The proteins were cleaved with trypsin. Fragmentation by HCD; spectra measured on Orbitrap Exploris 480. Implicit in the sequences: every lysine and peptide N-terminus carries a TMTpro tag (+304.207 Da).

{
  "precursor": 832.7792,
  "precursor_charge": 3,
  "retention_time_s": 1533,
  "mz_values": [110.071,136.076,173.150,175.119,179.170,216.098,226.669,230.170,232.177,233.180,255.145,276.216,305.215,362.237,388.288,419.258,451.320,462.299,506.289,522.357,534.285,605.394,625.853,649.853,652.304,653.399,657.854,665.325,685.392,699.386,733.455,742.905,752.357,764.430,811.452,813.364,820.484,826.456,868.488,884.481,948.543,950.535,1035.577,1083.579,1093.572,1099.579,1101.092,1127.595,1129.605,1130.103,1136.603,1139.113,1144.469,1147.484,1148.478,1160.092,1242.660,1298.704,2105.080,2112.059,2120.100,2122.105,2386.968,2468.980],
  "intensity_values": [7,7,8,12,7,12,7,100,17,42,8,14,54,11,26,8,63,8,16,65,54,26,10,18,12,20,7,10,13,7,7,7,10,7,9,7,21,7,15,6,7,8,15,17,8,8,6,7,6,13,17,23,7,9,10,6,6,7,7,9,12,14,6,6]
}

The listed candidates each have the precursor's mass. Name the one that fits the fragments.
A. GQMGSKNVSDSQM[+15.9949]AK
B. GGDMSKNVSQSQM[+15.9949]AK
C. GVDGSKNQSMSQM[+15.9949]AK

Option B, GGDMSKNVSQSQM[+15.9949]AK.

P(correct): 98%
Peak assignments: 305.215 (whole tag), 362.237 (b1), 419.258 (b2), 451.320 (y1), 506.289 (a3), 522.357 (y2), 534.285 (b3), 605.394 (y3-CH4SO), 649.853 (b7^2+), 665.325 (b4), 699.386 (b8^2+), 733.455 (y4-CH4SO), 742.905 (b9^2+), 752.357 (b5), 811.452 (prec-CH4SO^3+), 820.484 (y5-CH4SO), 884.481 (y5), 948.543 (y6-CH4SO), 1035.577 (y7-CH4SO), 1099.579 (y7), 1298.704 (b7)